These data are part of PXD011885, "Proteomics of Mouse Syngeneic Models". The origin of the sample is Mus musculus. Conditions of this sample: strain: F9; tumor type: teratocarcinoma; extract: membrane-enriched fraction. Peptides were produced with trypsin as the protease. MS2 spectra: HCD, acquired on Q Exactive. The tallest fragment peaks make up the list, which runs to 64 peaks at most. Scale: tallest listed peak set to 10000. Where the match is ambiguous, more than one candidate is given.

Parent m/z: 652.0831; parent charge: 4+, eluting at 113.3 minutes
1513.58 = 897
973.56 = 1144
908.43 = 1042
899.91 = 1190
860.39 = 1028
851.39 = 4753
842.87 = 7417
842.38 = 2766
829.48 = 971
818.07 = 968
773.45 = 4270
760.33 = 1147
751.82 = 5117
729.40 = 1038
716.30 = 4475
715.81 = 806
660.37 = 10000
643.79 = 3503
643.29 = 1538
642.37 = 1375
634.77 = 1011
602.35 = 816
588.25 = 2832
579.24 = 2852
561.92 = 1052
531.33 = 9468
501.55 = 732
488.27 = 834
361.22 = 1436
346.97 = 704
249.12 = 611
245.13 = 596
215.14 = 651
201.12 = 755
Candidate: QGAAGHGGGSSLSHEDALSLLEGLVSR
Confidence: 0.90
Modifications: none
Error: +5.4 ppm
Order taken from the database: Q1-A17, G23-L24, V25-R27
Peak labels: int SL 201.12 | y2-NH3 245.13 | y3 361.22 | y5 531.33 | y6-H2O 642.37 | y6 660.37 | b16-H2O 2+ 715.81 | b16-NH3 2+ 716.30 | b17-NH3 2+ 751.82 | b17 2+ 760.33 | y7 773.45 | b19-H2O 2+ 851.39 | b19 2+ 860.39 | b20-NH3 2+ 908.43 | y9 973.56